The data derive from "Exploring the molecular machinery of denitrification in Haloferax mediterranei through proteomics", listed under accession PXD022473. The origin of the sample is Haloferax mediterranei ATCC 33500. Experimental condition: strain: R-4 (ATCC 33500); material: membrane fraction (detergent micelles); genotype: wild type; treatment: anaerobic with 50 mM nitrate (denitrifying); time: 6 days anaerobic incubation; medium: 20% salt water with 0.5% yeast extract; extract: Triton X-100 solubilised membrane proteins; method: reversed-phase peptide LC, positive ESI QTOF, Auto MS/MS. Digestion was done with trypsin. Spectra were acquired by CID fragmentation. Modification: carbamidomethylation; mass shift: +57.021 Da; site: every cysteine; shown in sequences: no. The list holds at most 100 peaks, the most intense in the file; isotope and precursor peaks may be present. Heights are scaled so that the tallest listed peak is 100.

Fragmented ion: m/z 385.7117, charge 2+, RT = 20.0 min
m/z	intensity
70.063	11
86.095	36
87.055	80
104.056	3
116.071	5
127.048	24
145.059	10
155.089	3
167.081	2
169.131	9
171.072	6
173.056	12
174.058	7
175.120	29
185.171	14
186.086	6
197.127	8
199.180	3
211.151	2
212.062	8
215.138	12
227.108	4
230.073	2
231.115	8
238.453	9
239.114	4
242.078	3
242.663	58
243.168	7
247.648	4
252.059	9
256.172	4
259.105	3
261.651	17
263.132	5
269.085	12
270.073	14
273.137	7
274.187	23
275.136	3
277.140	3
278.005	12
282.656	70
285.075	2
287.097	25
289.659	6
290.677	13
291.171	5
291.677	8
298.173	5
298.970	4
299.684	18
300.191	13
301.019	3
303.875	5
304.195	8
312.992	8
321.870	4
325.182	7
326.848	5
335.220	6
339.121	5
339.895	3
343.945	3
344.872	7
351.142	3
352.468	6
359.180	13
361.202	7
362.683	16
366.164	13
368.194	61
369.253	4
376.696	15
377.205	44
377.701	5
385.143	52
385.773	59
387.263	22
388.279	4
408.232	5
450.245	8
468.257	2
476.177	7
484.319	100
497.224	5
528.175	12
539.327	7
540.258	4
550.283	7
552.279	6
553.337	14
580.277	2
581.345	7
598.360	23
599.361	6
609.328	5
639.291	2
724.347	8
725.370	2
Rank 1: GDNPIVR (moderate, 65%)
Precursor neutral mass: 769.409 Da
Fragment annotation:
m/z 175.12: y1 +R
m/z 274.19: y2 +V
m/z 484.32: y4 +PI
m/z 242.66: y4^2
m/z 598.36: y5 +N
m/z 299.68: y5^2
m/z 173.06: b2 +GD
m/z 287.10: b3 +N
m/z 497.22: b5 +PI
m/z 256.17: y2-H2O
m/z 581.35: y5-NH3
m/z 291.17: y5-NH3^2
m/z 269.09: b3-H2O
m/z 270.07: b3-NH3
m/z 145.06: a2
m/z 259.11: a3
m/z 376.70: parent-H2O^2
m/z 325.18: internal-NPI
m/z 70.06: imm P
m/z 86.10: imm L/I
m/z 87.06: imm N
m/z 243.17: y4^2+i
m/z 599.36: y5+i